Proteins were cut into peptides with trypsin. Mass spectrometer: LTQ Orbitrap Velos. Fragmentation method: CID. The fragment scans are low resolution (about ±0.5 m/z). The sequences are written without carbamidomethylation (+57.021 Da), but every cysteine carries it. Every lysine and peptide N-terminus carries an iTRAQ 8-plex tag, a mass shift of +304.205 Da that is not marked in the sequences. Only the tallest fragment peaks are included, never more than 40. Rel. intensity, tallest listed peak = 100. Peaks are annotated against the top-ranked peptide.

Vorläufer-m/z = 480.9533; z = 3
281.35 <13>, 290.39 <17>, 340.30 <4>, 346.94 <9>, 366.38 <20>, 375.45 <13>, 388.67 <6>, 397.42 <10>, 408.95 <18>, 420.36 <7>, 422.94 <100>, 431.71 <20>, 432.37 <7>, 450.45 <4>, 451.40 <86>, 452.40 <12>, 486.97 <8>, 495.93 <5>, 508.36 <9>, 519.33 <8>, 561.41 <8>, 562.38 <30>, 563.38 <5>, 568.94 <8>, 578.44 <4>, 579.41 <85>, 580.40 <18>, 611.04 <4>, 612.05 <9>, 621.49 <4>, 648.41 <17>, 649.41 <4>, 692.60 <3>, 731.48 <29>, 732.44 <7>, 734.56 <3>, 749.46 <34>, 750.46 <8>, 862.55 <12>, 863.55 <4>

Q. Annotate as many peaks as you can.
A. 451.40 y1 | 579.41 y2 | 290.39 y2²⁺ | 692.60 y3 | 346.94 y3²⁺ | 397.42 y4²⁺ | 420.36 b1 | 519.33 b2 | 648.41 b3 | 749.46 b4 | 375.45 b4²⁺ | 862.55 b5 | 431.71 b5²⁺ | 495.93 b6²⁺ | 561.41 y2-H2O | 562.38 y2-NH3 | 731.48 b4-H2O | 366.38 b4-H2O²⁺ | 422.94 b5-H2O²⁺ | 486.97 b6-H2O²⁺ | 452.40 y1 M+1 | 563.38 y2-NH3 M+1 | 580.40 y2 M+1 | 649.41 b3 M+1 | 732.44 b4-H2O M+1 | 750.46 b4 M+1 | 863.55 b5 M+1

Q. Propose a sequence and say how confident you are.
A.
* DVETLQK	firm

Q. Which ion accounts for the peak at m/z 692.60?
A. Ion: y3. m/z: 692.60. Corresponds to the last 3 residues (LQK), charge 1+.

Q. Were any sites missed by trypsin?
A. No missed cleavages.

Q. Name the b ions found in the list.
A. b1, b2, b3, b4, b5 and b6.